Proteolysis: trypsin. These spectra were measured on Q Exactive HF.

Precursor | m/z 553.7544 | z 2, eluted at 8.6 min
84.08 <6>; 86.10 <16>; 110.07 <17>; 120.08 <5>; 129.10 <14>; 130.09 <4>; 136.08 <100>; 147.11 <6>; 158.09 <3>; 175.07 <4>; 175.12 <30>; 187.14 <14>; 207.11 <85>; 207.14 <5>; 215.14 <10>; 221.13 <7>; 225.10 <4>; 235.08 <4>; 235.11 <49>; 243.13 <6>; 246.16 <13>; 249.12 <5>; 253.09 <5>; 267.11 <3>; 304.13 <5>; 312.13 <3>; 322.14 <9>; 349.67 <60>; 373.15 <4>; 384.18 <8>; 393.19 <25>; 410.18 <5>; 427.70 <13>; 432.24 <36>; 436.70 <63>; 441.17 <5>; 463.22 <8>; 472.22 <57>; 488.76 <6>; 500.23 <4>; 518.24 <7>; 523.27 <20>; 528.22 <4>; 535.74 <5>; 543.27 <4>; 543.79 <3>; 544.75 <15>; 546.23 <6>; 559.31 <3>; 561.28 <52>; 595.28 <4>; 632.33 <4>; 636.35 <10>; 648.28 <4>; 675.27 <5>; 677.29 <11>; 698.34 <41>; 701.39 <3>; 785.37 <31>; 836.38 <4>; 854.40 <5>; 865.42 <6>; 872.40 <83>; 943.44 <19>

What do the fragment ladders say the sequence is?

The precursor has m/z 553.7544 and charge 2+, which gives a neutral mass of 1105.494 Da.

y ions, from the C-terminus, starting at water plus a proton (19.018):
y1 175.12: +156.10 = R
y2 246.16: +71.04 = A
y3 432.24: +186.08 = W
y4 561.28: +129.04 = E
y5 698.34: +137.06 = H
y6 785.37: +87.03 = S
y7 872.40: +87.03 = S
y8 943.44: +71.04 = A
Interval from the last y ion to the full peptide (MH+): 163.06 = Y

b series from the N-terminal end, starting value H+ (1.007):
b2 235.11: +234.10 = possibly A + Y, or F + S, or H + P
b3 322.14: +87.03 = S
b5 546.23: +224.09 = possibly H + S
b6 675.27: +129.04 = E
Last b -> MH+ - H2O (whole peptide): 413.22 = a gap (residues unknown)

The match is the peptide YASSHEWAR. Its calculated mass is 1105.494 Da.

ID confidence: high
Explained peaks: 136.08 [immonium Y] | 207.11 [a2] | 872.40 [y7] | 436.70 [y7 2+] | 349.67 [y5 2+] | 472.22 [y8 2+] | 561.28 [y4] | 235.11 [b2] | 698.34 [y5] | 432.24 [y3] | 785.37 [y6] | 175.12 [y1] | 393.19 [y6 2+] | 943.44 [y8] | 110.07 [immonium H] | 544.75 [p-H2O 2+] | 427.70 [y7-H2O 2+] | 246.16 [y2] | 322.14 [b3] | 463.22 [y8-H2O 2+] | 384.18 [y6-H2O 2+] | 518.24 [a5] | 546.23 [b5] | 304.13 [b3-H2O] | 854.40 [y7-H2O] | 441.17 [int SSHE] | 675.27 [b6] | 175.07 [int SS] | 225.10 [int SH] | 543.27 [y4-H2O] | 528.22 [b5-H2O] | 158.09 [y1-NH3] | 312.13 [int SSH] | 267.11 [int HE]